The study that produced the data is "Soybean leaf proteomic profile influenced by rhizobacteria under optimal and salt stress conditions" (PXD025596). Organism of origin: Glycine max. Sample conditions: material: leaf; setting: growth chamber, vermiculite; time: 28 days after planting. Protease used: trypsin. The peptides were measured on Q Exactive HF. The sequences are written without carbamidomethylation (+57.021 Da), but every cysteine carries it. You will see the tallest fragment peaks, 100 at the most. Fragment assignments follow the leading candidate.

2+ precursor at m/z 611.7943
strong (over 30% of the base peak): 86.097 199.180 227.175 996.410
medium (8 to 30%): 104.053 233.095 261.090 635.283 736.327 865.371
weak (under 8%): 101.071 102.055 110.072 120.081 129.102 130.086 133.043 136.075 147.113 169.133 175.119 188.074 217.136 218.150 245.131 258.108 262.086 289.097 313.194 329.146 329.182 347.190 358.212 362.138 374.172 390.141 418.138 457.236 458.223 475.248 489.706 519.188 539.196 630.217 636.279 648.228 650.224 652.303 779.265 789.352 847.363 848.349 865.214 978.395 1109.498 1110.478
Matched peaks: {"147.113": "y1", "218.150": "y2", "347.190": "y3", "475.248": "y4", "635.283": "y5", "736.327": "y6", "865.371": "y7", "996.410": "y8", "1109.498": "y9", "227.175": "b2", "358.212": "b3", "129.102": "y1-H2O", "130.086": "y1-NH3", "329.182": "y3-H2O", "457.236": "y4-H2O", "458.223": "y4-NH3", "847.363": "y7-H2O", "848.349": "y7-NH3", "978.395": "y8-H2O", "489.706": "y8-H2O++", "199.180": "a2", "217.136": "internal LM-CO", "233.095": "internal ME-CO", "245.131": "internal LM", "258.108": "internal QE", "261.090": "internal ME", "262.086": "internal TC", "289.097": "internal CQ", "329.146": "internal QEA", "362.138": "internal MET", "374.172": "internal LME", "390.141": "internal TCQ", "418.138": "internal CQE", "519.188": "internal ETCQ", "86.097": "immonium L/I", "101.071": "immonium Q", "102.055": "immonium E", "104.053": "immonium M", "133.043": "immonium C(cam)"}
Ranked matches:
  LLMETCQEAK	99%
PTMs: only the fixed ones; Chemical formula: C50H87N13O18S2; Bond coverage: 9 of 9; Measured neutral mass: 1221.574 Da; Order taken from the database: none